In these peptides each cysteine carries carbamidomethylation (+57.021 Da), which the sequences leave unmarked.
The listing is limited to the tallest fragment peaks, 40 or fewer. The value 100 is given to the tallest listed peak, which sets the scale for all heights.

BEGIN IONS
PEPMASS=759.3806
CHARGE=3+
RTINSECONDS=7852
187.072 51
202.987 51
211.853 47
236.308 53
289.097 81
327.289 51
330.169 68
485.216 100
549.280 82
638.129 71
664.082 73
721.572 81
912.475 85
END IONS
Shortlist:
* AGCPVSQVLNAEITLDYQLNA (prob. 0.60)
Annotation:
y2-NH3 187.072
b3 289.097
TLD internal 330.169
b5 485.216
b9 912.475

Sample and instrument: This one is from Salmonella enterica subsp. enterica serovar Typhimurium str. 14028S. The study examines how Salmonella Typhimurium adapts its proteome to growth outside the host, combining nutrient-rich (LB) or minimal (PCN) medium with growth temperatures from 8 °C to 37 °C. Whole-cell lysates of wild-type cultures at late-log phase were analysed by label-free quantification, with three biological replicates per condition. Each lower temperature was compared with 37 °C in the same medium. Experimental condition: strain: 14028s (NCTC 12023); genotype: wild type; material: whole cell lysate; treatment: growth temperature 20 °C; medium: LB medium. Proteins were proteolysed with trypsin. For these measurements the instrument was Q Exactive.